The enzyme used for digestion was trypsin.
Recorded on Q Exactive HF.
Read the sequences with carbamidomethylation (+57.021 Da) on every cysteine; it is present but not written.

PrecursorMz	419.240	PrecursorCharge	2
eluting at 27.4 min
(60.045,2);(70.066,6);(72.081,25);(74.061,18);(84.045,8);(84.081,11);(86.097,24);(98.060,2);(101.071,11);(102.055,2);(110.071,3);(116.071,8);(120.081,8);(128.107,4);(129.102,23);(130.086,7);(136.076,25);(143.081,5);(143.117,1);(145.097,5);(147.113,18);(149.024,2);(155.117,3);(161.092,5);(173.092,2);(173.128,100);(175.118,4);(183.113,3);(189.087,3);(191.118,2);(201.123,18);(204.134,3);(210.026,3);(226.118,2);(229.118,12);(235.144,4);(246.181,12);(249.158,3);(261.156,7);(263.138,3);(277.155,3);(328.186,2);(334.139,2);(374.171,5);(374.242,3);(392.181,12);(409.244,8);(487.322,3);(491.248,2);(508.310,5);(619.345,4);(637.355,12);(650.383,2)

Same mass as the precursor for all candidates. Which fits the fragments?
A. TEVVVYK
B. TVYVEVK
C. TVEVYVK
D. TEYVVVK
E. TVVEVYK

Answer C: TVEVYVK.

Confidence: 0.99
Peak labels: 147.113 y1, 246.181 y2, 409.244 y3, 508.310 y4, 637.355 y5, 201.123 b2, 129.102 y1-H2O, 130.086 y1-NH3, 619.345 y5-H2O, 183.113 b2-H2O, 74.061 a1, 173.128 a2, 229.118 int(VE), 235.144 int(VY-CO), 263.138 int(VY), 328.186 int(VEV), 374.171 int(EVY-H2O), 392.181 int(EVY), 491.248 int(VEVY), 72.081 Imm-V, 84.045 Imm-E-H2O, 84.081 Imm-K-NH3, 102.055 Imm-E, 136.076 Imm-Y